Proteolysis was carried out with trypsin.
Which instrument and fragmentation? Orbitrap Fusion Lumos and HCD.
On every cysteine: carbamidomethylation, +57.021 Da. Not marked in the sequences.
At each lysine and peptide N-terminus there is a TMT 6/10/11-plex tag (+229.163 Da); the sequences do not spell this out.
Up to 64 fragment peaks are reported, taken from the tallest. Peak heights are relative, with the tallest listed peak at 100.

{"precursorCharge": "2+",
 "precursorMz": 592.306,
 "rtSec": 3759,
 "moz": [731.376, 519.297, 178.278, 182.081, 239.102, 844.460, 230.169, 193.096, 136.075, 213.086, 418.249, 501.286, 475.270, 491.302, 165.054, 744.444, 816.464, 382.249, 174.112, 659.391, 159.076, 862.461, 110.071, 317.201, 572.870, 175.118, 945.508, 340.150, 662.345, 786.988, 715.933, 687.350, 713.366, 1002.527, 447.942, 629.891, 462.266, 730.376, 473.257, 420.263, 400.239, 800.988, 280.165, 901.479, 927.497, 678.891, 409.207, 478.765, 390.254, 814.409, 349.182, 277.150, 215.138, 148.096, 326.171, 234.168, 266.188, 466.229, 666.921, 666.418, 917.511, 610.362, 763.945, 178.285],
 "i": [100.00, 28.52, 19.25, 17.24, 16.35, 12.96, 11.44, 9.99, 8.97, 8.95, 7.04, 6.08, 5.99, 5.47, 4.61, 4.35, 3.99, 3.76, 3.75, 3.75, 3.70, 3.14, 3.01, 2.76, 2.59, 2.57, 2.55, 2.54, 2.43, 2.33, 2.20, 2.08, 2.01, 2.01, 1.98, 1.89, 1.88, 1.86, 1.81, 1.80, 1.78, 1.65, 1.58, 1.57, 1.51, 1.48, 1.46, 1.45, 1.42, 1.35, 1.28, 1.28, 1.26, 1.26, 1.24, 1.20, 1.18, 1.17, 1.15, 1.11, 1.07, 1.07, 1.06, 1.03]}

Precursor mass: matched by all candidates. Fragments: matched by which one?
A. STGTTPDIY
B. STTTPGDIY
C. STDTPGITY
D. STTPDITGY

Final answer: D, STTPDITGY. Compare the matched b and y ions: 5 for A, 5 for B, 6 for C and 10 for D.

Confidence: 99%
Fragment annotation: [(136.075, "imm. Y"), (159.076, "internal TG"), (182.081, "y1"), (213.086, "internal PD"), (215.138, "internal IT"), (230.169, "tag ion"), (239.102, "y2"), (317.201, "b1"), (326.171, "internal PDI"), (340.150, "y3"), (390.254, "a2"), (400.239, "b2-18"), (418.249, "b2"), (491.302, "a3"), (501.286, "b3-18"), (519.297, "b3"), (713.366, "b5-18"), (731.376, "b5"), (816.464, "a6"), (844.460, "b6"), (917.511, "a7"), (927.497, "b7-18"), (945.508, "b7"), (1002.527, "b8")]